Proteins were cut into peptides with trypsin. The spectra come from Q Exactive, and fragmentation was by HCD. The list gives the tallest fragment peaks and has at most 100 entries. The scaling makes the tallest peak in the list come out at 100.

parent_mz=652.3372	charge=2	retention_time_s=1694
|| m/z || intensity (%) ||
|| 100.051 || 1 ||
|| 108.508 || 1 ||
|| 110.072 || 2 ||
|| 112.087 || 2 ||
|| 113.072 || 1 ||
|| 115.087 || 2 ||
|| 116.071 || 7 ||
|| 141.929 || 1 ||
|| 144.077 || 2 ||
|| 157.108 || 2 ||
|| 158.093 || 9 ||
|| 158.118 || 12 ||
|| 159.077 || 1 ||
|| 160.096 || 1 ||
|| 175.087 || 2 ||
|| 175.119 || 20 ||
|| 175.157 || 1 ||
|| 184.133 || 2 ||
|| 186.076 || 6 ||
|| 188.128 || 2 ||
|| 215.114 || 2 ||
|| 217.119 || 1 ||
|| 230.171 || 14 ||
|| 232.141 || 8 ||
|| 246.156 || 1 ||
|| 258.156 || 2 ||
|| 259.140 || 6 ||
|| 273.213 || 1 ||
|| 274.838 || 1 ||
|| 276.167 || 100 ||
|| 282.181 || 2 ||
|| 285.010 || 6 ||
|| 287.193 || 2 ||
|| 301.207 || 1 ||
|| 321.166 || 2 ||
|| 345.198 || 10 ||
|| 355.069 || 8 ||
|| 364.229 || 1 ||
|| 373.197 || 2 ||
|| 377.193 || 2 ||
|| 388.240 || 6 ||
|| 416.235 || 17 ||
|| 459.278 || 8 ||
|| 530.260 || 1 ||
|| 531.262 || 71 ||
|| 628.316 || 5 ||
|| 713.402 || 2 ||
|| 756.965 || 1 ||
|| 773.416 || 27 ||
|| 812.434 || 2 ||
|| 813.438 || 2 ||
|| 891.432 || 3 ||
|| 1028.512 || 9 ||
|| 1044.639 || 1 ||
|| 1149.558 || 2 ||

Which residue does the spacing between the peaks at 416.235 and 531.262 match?
The gap amounts to 115.027; the matching residue is aspartate (D) at residue mass 115.027.

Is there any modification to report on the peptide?
Yes, as follows: a TMT 6/10/11-plex tag on the N-terminus.

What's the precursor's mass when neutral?
Multiplying (m/z − 1.00728) by 2 gives a neutral mass of 1302.660 Da.

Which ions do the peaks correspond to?
112.087 [immonium R-NH3]; 157.108 [y1-H2O+]; 158.093 [y1-NH3+]; 175.119 [y1+]; 230.171 [cleaved tag]; 258.156 [y2-H2O+]; 259.140 [y2-NH3+]; 276.167 [y2+]; 282.181 [PLA internal]; 287.193 [b1+]; 388.240 [a2+]; 416.235 [b2+]; 531.262 [b3+]; 628.316 [b4+]; 773.416 [y7+]; 812.434 [b6+]; 1028.512 [b8+]

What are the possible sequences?
[TMT6plex]-GEDPLATDTR
Certainty: near certain

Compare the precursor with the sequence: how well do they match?
Theory gives m/z 652.3382; the error is then -1.5 ppm.

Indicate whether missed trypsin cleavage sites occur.
None.